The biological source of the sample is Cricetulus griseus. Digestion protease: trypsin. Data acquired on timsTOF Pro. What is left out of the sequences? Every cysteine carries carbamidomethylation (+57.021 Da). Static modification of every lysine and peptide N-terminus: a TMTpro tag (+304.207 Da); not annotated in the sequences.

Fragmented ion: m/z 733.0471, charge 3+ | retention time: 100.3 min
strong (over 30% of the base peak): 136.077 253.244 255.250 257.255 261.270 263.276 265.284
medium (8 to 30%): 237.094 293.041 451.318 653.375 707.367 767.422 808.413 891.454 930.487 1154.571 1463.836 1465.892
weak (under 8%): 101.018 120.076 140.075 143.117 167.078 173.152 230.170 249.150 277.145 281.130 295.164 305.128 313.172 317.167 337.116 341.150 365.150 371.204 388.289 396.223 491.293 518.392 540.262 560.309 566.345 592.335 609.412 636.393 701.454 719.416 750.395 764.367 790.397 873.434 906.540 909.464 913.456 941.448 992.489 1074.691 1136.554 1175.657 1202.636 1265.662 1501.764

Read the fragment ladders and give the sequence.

Precursor m/z = 733.0471, charge = 3+, neutral mass = 2196.119 Da.

The y series goes from the C-terminus, and its starting value is water plus a proton (19.018):
y1 451.318: +432.300 = K(+304.21)
y2 566.345: +115.027 = D
y3 653.375: +87.030 = S
y4 767.422: +114.047 = N
y5 930.487: +163.065 = Y
Whole peptide (MH+) minus the last y ion: 1266.64 = an open gap

b ions: N-terminus first, starting mass one proton (1.007):
b1 491.293: +490.286 = W with the terminal +304.21
b2 592.335: +101.042 = T
b3 707.367: +115.032 = D
b4 808.413: +101.046 = T
b5 909.464: +101.051 = T
b 1154.571: +245.107 = an open gap

Joining the ladders at b 1154.571 and y 930.487: 113.08 = L/I

What the steps support is WTDTT[245.107 Da]LYNSDK; they leave the rest open. Read L as L or I.

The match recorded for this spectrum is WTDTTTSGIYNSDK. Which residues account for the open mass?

245.107: TSG, 245.101 by calculation
Total: 2196.120 Da calculated, 2196.119 Da from the precursor.

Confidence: 99%
Peak identities: imm(Y) = 136.077, y1 = 451.318, b1 = 491.293, y2 = 566.345, b2 = 592.335, y3 = 653.375, b3 = 707.367, y4-NH3 = 750.395, y4 = 767.422, b4-H2O = 790.397, b4 = 808.413, b5-H2O = 891.454, b5 = 909.464, y5-NH3 = 913.456, y5 = 930.487, b6-H2O = 992.489, b8-H2O = 1136.554, b8 = 1154.571